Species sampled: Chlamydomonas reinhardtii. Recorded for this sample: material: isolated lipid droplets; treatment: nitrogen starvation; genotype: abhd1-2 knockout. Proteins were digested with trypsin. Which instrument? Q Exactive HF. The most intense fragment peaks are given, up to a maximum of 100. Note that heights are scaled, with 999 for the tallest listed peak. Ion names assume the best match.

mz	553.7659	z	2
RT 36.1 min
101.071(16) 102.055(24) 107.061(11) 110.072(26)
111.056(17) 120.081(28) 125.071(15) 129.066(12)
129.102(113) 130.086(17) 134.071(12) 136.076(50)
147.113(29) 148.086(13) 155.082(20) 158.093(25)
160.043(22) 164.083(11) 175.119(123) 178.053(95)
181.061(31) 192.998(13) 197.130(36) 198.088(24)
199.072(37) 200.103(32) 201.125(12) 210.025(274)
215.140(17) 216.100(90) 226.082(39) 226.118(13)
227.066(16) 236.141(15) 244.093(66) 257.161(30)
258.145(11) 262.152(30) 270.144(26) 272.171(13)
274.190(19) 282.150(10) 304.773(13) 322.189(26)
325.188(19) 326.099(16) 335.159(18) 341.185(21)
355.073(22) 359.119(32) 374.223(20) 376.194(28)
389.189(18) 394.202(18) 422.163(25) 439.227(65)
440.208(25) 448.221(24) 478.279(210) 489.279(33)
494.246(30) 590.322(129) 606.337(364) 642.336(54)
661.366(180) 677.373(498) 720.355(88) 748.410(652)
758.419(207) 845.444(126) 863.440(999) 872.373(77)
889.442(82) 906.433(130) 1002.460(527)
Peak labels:
101.071	imm Q
102.055	imm E
120.081	imm F
158.093	y_1-NH3
175.119	y_1
200.103	int AQ
216.100	a_2
226.082	b_2-H2O
227.066	b_2-NH3
244.093	b_2
257.161	y_2-NH3
274.190	y_2
359.119	b_3
478.279	y_4
606.337	y_5
677.373	y_6
748.410	y_7
863.440	y_8
Potential peptides:
1. NEDAAQGFVR (prob. 0.99)
Modifications: none
Formula: C46H71N15O17
Monoisotopic mass: 1105.5152 Da
Precursor error: +1.8 ppm
Intensity explained: 52%
From protein: SPX domain-containing protein (CHLRE_09g402775v5, A0A2K3DF66)
Protein positions: 193-202